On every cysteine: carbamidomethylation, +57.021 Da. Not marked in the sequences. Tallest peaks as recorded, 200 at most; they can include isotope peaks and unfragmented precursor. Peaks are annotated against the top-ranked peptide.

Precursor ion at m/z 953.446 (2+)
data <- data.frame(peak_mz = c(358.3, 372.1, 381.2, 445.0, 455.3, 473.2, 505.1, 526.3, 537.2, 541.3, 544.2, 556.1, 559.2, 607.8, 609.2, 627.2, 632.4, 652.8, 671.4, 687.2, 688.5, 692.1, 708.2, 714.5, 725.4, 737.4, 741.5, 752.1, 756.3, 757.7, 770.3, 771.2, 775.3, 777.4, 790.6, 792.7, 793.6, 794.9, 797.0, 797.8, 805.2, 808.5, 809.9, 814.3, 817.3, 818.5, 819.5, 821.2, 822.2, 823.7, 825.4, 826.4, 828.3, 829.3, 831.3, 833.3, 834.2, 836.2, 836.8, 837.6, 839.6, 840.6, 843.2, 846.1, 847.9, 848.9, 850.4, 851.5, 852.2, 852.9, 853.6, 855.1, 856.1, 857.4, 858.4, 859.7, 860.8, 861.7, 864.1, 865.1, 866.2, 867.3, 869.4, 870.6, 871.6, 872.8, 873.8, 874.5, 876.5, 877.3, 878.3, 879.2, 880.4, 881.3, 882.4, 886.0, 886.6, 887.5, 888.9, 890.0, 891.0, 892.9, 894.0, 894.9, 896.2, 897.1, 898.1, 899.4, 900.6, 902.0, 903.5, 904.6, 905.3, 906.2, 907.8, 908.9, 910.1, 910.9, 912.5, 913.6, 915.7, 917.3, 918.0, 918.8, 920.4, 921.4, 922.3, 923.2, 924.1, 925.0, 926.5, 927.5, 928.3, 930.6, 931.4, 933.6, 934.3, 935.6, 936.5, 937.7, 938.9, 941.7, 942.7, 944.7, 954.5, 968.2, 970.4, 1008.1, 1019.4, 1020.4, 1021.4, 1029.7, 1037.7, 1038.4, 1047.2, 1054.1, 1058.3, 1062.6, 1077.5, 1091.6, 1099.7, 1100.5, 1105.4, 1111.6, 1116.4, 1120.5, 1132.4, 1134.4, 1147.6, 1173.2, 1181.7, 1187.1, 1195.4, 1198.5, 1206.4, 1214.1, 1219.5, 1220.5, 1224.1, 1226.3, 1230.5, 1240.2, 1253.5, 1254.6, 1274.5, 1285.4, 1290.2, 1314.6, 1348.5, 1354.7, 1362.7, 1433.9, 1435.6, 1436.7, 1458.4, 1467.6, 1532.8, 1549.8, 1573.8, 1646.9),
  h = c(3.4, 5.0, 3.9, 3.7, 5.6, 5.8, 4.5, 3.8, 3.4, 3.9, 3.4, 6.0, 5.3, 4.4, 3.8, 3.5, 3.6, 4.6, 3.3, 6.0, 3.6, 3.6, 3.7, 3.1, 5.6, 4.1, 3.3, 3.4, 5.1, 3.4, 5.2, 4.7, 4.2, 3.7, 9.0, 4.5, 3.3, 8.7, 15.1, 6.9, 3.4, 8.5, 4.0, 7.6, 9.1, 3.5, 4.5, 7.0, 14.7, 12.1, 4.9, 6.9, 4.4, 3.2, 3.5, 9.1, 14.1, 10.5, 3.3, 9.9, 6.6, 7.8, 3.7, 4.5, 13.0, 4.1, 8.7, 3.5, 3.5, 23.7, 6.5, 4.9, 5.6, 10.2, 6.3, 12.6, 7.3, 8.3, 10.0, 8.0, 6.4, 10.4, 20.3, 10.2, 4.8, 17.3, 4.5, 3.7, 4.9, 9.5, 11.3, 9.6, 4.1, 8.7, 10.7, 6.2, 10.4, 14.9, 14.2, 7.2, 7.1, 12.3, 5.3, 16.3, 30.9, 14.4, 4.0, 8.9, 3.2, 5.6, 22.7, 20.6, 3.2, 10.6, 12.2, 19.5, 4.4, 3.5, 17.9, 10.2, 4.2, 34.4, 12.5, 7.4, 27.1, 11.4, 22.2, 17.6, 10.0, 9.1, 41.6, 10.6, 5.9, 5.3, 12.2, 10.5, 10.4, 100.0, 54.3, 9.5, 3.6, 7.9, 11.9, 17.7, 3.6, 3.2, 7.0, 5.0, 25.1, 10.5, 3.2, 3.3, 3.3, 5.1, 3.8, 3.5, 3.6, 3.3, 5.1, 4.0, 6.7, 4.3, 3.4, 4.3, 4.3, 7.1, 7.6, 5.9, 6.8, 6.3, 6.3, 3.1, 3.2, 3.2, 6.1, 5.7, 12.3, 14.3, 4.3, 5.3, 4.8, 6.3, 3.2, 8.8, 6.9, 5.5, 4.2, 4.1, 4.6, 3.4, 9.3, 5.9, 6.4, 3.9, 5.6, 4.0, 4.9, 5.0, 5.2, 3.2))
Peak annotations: y3 +YM(diox)K 473.2 | y4 +A 544.2 | y7 +NDF 920.4 | y8 +V 1019.4 | y10 +SI 1219.5 | y11 +E 1348.5 | y12 +S 1435.6 | b3 +LED 358.3 | b6 +LSE 687.2 | b8 +SI 887.5 | b12 1362.7 | b7-H2O 756.3 | b8-H2O 869.4 | b11-NH3 1198.5 | prec-H2O^2+ 944.7 | b8-H2O iso1 870.6 | y7 iso1 921.4 | y8 iso1 1020.4 | y12 iso1 1436.7
Candidate: LEDLSESIVNDFAYM(diox)K (low, 40%)
Neutral mass: 1904.877 Da

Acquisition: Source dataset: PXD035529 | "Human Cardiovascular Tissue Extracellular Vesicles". Recorded for this sample: organism: Homo sapiens; material: aortic valve tissue extracellular vesicles. Protease for the digest: trypsin. The peptide ions were fragmented by CID; the mass spectrometer was Orbitrap Fusion Lumos. Fragment m/z values are accurate only to about 0.5.